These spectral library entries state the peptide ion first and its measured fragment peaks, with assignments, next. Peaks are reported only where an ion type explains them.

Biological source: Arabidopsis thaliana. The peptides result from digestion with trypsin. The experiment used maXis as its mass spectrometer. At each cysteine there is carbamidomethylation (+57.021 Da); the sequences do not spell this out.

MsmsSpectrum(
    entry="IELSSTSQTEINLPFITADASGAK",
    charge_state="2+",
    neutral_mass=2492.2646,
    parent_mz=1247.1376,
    mz_values=np.array([362.203,433.242,548.265,619.305,720.352,828.409,833.436,846.418,929.456,947.467,1058.493,1069.529,1076.506,1077.555,1126.075,1171.583,1189.594,1190.640,1238.126,1303.635,1304.683,1416.720,1546.806,1647.854,1773.929,1775.911]),
    intensity_values=np.array([4.8,4.9,6.2,10.5,36.7,5.0,6.2,15.2,5.2,12.0,5.5,5.8,10.0,100.0,8.0,6.9,15.1,20.5,44.7,6.3,35.3,46.3,6.3,8.1,6.7,4.6]),
    ann=["y4","y5","y6","y7","y8","b8-H2O","y9","b8","b9-H2O","b9","b10-H2O","y21++","b10","y11","y22++","b11-H2O","b11","y12","p-H2O++","b12","y13","b13","y15","y16","b16","y17"]
)
ID confidence: 0.99